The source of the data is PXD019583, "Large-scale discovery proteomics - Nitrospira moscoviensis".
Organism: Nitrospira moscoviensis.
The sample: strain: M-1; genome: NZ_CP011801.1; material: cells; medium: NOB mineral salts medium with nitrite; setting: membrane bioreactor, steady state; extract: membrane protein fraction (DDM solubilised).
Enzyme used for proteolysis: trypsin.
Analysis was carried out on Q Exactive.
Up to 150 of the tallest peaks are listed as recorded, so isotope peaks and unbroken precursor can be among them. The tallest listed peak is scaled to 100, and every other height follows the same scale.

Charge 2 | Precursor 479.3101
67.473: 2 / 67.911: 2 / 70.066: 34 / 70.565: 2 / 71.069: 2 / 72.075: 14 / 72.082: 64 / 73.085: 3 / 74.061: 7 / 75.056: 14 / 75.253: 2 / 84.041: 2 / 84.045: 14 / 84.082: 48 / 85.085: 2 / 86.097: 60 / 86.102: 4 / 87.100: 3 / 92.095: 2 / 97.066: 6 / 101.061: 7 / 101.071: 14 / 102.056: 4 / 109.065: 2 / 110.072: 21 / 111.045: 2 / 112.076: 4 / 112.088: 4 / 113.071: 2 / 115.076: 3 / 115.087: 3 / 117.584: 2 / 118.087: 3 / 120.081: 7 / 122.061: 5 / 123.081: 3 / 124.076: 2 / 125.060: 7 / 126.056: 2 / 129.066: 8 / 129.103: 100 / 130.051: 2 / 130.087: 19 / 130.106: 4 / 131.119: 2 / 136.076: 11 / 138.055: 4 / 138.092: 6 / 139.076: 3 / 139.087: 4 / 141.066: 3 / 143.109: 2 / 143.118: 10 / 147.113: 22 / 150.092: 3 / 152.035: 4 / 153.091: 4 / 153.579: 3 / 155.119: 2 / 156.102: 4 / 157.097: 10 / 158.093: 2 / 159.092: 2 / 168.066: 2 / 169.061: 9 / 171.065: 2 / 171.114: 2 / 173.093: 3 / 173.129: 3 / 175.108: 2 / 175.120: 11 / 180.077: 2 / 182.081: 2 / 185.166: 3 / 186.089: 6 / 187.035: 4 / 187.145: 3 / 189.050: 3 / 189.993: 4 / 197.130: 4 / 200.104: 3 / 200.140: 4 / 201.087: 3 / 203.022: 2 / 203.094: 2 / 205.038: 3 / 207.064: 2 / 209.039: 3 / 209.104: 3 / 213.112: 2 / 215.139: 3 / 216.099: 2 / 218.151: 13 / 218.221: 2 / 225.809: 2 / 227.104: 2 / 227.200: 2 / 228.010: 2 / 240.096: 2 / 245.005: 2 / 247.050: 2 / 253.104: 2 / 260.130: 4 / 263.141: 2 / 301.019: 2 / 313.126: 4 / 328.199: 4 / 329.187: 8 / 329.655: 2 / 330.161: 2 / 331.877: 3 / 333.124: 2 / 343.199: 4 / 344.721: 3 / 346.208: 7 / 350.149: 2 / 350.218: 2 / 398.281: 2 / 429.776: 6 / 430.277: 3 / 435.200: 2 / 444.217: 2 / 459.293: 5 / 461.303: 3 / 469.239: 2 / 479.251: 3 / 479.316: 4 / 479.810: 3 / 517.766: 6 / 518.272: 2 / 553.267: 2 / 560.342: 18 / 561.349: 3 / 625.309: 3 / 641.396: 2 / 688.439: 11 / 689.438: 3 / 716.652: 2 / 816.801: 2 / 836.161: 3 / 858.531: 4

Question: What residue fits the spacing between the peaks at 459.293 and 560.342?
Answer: Peak-to-peak difference 101.049; matches threonine (T), residue mass 101.048.

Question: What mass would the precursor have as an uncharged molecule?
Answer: (m/z − 1.00728) × 2 = 956.606 Da.

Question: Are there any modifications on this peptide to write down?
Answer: None.

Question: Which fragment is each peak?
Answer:
147.113 → y1 +K
218.151 → y2 +A
346.208 → y3 +Q
459.293 → y4 +I
560.342 → y5 +T
688.439 → y6 +K
344.721 → y6 2+
429.776 → y8 2+ +GL
157.097 → b2 +VG
398.281 → b4 +LK
130.087 → y1-NH3
200.140 → y2-H2O
328.199 → y3-H2O
139.087 → b2-H2O
129.103 → a2
143.118 → internal-GL-CO
171.114 → internal-GL
187.145 → internal-TI-CO
197.130 → internal-TI-H2O
200.104 → internal-QA
215.139 → internal-TI
343.199 → internal-TIQ
72.082 → imm V
74.061 → imm T
84.045 → imm Q-NH3
84.082 → imm K-NH3
86.097 → imm L/I
101.071 → imm Q
73.085 → imm V 13C
85.085 → imm K-NH3 13C
87.100 → imm L/I 13C
130.106 → a2 13C
430.277 → y8 2+ 13C
561.349 → y5 13C
689.438 → y6 13C

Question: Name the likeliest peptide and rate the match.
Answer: VGLKTIQAK
Probability: 0.99